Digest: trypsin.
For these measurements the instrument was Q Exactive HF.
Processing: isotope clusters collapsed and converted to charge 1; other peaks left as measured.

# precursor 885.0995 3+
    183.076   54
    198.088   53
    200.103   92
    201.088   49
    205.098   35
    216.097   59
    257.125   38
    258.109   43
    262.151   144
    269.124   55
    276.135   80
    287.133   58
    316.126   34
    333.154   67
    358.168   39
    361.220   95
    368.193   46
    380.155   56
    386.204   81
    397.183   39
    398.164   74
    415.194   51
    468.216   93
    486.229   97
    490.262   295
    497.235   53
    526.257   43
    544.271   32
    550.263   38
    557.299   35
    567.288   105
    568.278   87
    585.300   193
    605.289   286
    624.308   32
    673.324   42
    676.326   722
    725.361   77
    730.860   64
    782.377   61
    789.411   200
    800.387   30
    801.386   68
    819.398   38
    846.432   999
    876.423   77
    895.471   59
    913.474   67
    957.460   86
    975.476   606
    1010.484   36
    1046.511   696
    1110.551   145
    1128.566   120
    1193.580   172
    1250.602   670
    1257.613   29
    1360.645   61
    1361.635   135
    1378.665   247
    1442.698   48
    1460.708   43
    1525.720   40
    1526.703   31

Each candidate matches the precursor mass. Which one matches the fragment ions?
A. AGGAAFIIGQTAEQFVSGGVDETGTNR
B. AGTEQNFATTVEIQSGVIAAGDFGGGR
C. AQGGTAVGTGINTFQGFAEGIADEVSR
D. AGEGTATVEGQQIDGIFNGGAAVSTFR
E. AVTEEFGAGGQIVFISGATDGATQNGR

C
Matching b and y ions: 1 for A, 1 for B, 22 for C, 1 for D and 1 for E.

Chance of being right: 99%
Marked peaks: {"b(2)-NH3": 183.076, "internal NT-H2O": 198.088, "b(2)": 200.103, "internal AE": 201.088, "internal GF": 205.098, "internal NT": 216.097, "b(3)": 257.125, "internal AEG": 258.109, "y(2)": 262.151, "internal FQ": 276.135, "internal GGTA": 287.133, "internal FQG": 333.154, "y(3)": 361.220, "y(7)-H2O++": 386.204, "b(5)-H2O": 397.183, "b(5)-NH3": 398.164, "b(5)": 415.194, "b(6)-H2O": 468.216, "b(6)": 486.229, "y(4)": 490.262, "b(7)-H2O": 567.288, "b(7)-NH3": 568.278, "b(7)": 585.300, "y(5)": 605.289, "b(8)-H2O": 624.308, "y(6)": 676.326, "b(9)-H2O": 725.361, "b(10)-H2O": 782.377, "y(7)": 789.411, "b(10)": 800.387, "y(8)": 846.432, "b(11)-H2O": 895.471, "b(11)": 913.474, "y(9)-H2O": 957.460, "y(9)": 975.476, "b(12)-NH3": 1010.484, "y(10)": 1046.511, "b(13)-H2O": 1110.551, "b(13)": 1128.566, "y(11)": 1193.580, "y(12)": 1250.602, "b(14)-H2O": 1257.613, "y(13)-H2O": 1360.645, "y(13)-NH3": 1361.635, "y(13)": 1378.665, "b(16)-H2O": 1442.698, "b(16)": 1460.708, "y(14)": 1525.720}